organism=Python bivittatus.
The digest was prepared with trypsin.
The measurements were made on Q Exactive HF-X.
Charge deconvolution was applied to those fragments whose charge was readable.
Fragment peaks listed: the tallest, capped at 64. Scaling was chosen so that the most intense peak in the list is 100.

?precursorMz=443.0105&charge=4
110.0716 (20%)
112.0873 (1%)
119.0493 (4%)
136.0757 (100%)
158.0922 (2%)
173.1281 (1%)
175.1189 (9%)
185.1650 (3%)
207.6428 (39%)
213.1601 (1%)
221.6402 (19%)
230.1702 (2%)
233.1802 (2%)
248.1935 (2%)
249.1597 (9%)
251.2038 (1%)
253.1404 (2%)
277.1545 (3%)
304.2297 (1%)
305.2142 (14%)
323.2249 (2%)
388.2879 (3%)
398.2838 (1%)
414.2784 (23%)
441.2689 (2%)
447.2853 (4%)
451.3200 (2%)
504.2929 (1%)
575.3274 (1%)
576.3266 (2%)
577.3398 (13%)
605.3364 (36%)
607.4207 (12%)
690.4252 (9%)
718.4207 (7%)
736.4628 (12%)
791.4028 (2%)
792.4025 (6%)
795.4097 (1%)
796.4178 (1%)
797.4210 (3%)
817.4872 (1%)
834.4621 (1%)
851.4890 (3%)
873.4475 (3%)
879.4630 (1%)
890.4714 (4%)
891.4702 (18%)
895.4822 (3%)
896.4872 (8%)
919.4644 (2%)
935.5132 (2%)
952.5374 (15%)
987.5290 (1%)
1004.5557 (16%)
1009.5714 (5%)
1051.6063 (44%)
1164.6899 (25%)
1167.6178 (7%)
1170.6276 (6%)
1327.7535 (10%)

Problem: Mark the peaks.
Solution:
- y1 +R, 175.1189
- y2 +K[TMTpro], 607.4207
- y3 +E, 736.4628
- y4 +D, 851.4890
- y5 +T, 952.5374
- y6 +V, 1051.6063
- y7 +I, 1164.6899
- y8 +Y, 1327.7535
- b1++ +[TMTpro]-H, 221.6402
- b2 +Y, 605.3364
- b3 +I, 718.4207
- b4 +V, 817.4872
- y1-NH3, 158.0922
- y4-NH3, 834.4621
- y5-NH3, 935.5132
- a1, 414.2784
- a2, 577.3398
- a3, 690.4252
- int(IV-CO), 185.1650
- int(IV), 213.1601
- int(YI-CO), 249.1597
- int(YI), 277.1545
- imm(H), 110.0716
- imm(R-NH3), 112.0873
- imm(Y), 136.0757
- cleaved tag, 305.2142

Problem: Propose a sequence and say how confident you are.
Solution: [TMTpro]-HYIVTDEK[TMTpro]R
Confidence: near certain

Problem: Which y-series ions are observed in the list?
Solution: y1, y2, y3, y4, y5, y6, y7 and y8.

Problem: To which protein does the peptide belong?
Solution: Unconventional myosin-XVIIIa isoform X1 (MYO18A, A0A9F5J1H4), residues 1151 to 1159.